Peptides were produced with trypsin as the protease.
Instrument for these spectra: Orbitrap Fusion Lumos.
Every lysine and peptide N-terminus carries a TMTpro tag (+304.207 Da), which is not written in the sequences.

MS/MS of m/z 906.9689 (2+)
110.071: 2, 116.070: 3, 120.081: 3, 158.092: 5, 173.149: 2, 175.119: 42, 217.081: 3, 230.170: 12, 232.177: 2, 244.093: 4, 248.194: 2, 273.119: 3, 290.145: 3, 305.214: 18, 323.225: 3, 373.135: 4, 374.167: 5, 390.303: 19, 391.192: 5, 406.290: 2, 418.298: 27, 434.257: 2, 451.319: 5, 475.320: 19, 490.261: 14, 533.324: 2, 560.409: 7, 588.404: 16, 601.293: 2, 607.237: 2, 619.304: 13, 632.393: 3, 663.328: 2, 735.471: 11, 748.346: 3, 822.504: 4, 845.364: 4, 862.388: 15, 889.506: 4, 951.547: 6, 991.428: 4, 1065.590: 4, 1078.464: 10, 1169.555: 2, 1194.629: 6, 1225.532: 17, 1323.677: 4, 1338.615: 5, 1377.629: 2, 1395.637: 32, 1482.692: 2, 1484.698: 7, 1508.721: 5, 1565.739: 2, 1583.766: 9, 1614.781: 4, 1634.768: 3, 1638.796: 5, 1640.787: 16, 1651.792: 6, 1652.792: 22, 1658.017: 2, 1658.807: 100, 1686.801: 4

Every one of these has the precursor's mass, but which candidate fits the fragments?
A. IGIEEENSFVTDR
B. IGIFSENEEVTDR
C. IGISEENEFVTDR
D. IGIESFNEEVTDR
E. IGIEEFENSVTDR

Option B: IGIFSENEEVTDR. Looking at matched b and y ions, we get 12 for A, 21 for B, 12 for C, 18 for D and 12 for E.

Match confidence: near certain
Fragment ions: 120.08 imm. F | 158.09 y_1-NH3+ | 175.12 y_1+ | 217.08 internal SE | 244.09 internal EN | 273.12 y_2-NH3+ | 290.15 y_2+ | 305.21 cleaved tag | 373.14 internal ENE | 374.17 y_3-NH3+ | 390.30 a_1+ | 391.19 y_3+ | 418.30 b_1+ | 475.32 b_2+ | 490.26 y_4+ | 560.41 a_3+ | 588.40 b_3+ | 601.29 y_5-H2O+ | 619.30 y_5+ | 735.47 b_4+ | 748.35 y_6+ | 822.50 b_5+ | 845.36 y_7-NH3+ | 862.39 y_7+ | 951.55 b_6+ | 991.43 y_8+ | 1065.59 b_7+ | 1078.46 y_9+ | 1194.63 b_8+ | 1225.53 y_10+ | 1323.68 b_9+ | 1338.62 y_11+ | 1377.63 y_12-H2O+ | 1395.64 y_12+